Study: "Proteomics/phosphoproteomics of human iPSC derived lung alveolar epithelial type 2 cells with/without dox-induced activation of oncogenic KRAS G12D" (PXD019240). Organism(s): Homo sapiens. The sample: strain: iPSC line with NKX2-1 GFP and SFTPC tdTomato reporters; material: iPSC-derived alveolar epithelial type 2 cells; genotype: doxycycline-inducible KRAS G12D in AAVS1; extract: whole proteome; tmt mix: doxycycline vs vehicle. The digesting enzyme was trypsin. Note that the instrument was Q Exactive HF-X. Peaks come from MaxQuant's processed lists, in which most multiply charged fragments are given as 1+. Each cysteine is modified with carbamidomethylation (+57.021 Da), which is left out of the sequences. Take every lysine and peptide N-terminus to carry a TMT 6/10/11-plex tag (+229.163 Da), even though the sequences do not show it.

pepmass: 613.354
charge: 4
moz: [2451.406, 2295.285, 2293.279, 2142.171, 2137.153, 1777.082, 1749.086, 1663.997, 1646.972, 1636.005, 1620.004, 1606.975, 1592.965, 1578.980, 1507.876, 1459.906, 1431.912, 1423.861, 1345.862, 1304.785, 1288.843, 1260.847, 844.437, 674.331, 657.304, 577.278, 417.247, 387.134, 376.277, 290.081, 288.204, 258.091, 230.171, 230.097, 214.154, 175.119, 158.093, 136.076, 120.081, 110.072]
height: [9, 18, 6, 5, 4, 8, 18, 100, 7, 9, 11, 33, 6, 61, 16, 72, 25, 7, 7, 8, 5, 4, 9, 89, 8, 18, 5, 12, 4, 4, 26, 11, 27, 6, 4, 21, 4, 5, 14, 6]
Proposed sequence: IKKACGNFGIPCELR (prob. 99%)
PTMs: only the fixed ones | Backbone bonds with an ion: 10 of 14 | Protein match: Bifunctional phosphoribosylaminoimidazole carboxylase/phosphoribosylaminoimidazole succinocarboxamide synthetase (PAICS, P22234) | Location: 284-298 | Neutral mass: 2449.387 Da | Order not shown by the fragments: I1-C5
Fragment matches:
175.119,y(1) +R
288.204,y(2) +L
417.247,y(3) +E
577.278,y(4) +C
674.331,y(5) +P
844.437,y(7) +GI
1288.843,b(5)
1345.862,b(6) +G
1459.906,b(7) +N
1606.975,b(8) +F
1663.997,b(9) +G
1777.082,b(10) +I
158.093,y(1)-NH3
657.304,y(5)-NH3
1646.972,b(9)-NH3
1260.847,a(5)
1431.912,a(7)
1578.980,a(8)
1636.005,a(9)
1749.086,a(10)
230.097,int PC-CO
258.091,int PC
290.081,int CE
387.134,int PCE
120.081,imm(F)
230.171,cleaved tag